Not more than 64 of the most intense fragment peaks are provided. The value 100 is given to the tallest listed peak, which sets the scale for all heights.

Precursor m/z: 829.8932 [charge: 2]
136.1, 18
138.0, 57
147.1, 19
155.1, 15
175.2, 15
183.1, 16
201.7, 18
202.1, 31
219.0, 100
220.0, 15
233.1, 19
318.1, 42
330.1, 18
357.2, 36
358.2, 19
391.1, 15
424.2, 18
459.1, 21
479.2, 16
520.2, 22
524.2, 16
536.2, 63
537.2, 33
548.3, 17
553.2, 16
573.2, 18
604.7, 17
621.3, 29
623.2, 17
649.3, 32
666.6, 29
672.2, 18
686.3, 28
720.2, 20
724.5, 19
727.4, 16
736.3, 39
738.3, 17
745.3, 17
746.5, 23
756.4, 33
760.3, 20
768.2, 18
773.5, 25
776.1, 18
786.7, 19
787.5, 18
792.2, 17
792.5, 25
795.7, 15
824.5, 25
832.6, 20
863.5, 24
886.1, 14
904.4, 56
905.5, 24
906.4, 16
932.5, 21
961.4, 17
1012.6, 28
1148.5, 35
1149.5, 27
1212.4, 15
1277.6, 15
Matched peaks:
m/z 147.1: y1
m/z 479.2: y4
m/z 536.2: y5
m/z 649.3: y6
m/z 1212.4: y11
m/z 219.0: b2
m/z 318.1: b3
m/z 745.3: y7-NH3
Proposed peptides:
#1 AM(ox)VESESM(ox)LLGNAFK (prob. 99%)
Calculated mass: 1657.7691 Da
Error: +1.6 ppm
Share of listed intensity explained: 19%
Cleavages seen: 7 of 14
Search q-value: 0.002
Protein: Polyribonucleotide nucleotidyltransferase (pnp, Q115K2)
Position in protein: 292-306
Protein's organism: Trichodesmium erythraeum
Precursor neutral mass: 1657.772 Da
Residues the ladder does not order: A1-M2, S5-L9, N12-F14

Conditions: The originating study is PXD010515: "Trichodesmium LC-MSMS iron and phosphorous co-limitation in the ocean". The specimen is from Trichodesmium erythraeum IMS101. Conditions of this sample: strain: IMS101. The protease here was trypsin. The instrument was Orbitrap Fusion. Expect fragment mass errors of up to 0.5 m/z.